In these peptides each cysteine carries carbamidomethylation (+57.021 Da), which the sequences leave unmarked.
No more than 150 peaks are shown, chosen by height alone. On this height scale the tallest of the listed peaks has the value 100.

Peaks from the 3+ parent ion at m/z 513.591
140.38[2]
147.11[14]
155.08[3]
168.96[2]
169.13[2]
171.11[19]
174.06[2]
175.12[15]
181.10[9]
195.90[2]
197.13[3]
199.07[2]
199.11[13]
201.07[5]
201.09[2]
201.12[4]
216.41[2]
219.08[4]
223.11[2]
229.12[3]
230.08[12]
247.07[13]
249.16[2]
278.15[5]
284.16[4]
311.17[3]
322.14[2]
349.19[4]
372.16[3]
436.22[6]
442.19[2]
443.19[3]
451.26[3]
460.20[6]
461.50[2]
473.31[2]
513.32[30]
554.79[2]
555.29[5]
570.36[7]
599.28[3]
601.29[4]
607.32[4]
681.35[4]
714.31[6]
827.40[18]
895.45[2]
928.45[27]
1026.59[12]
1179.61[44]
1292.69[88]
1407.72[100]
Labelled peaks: y1 at 175.12; y3 at 451.26; y5 at 681.35; y7 at 895.45; y9^2+ at 554.79; y10 at 1179.61; y11 at 1292.69; y12 at 1407.72; b2 at 247.07; a2 at 219.08; internal VT at 201.12; internal DL at 229.12
Proposed peptide: MDLAGRDVTEYLR (99%)
Chemical formula: C65H107N19O22S; Monoisotopic mass: 1537.7559 Da; Matched intensity: 53%; Neutral mass: 1537.751 Da; Residues the ladder does not order: G5-R6, D7-V8, T9-E10, Y11-L12

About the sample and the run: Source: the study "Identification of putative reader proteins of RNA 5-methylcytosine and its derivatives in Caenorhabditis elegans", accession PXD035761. The biological material was derived from Caenorhabditis elegans. Experimental condition: material: whole worm lysate, RNA bait pulldown; time: gravid adult; medium: NGM plates with E. coli HB101. Proteins were subjected to digestion with trypsin. The mass spectrometer was Q Exactive. These are deconvoluted peaks, so an ion of higher charge, the precursor included, can appear at its 1+ m/z.